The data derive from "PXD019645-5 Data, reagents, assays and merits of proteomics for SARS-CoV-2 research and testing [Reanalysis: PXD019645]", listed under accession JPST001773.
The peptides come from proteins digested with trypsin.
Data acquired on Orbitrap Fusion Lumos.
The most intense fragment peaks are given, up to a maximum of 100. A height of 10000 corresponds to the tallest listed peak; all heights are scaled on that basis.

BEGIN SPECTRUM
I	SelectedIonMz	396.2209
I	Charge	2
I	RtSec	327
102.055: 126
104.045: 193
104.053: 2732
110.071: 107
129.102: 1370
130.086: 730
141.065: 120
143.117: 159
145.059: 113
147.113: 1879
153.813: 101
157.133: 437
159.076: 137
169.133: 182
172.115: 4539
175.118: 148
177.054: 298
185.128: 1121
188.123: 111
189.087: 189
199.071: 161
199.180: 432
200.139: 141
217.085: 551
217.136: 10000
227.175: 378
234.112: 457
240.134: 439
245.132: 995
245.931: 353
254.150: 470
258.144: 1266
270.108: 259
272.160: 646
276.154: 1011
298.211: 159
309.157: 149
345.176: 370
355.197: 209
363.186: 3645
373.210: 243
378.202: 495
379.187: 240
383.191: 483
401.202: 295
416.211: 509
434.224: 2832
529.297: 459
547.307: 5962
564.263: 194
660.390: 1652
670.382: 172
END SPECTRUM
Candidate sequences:
* MILASEK [99%]
Formula: C34H62N8O11S | Error: +1.7 ppm | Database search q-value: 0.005
What each peak is: y(1) = 147.113; y(2) = 276.154; y(3) = 363.186; y(4) = 434.224; y(5) = 547.307; y(6) = 660.390; b(2) = 245.132; y(1)-H2O = 129.102; y(1)-NH3 = 130.086; y(2)-H2O = 258.144; y(3)-H2O = 345.176; y(4)-H2O = 416.211; y(5)-H2O = 529.297; a(2) = 217.136; internal-AS-H2O = 141.065; internal-LA-CO = 157.133; internal-AS = 159.076; internal-LA = 185.128; internal-IL-CO = 199.180; internal-IL = 227.175; internal-LAS-H2O = 254.150; internal-LAS = 272.160; internal-ILA = 298.211; internal-LASE = 401.202; imm(E) = 102.055; imm(M) = 104.053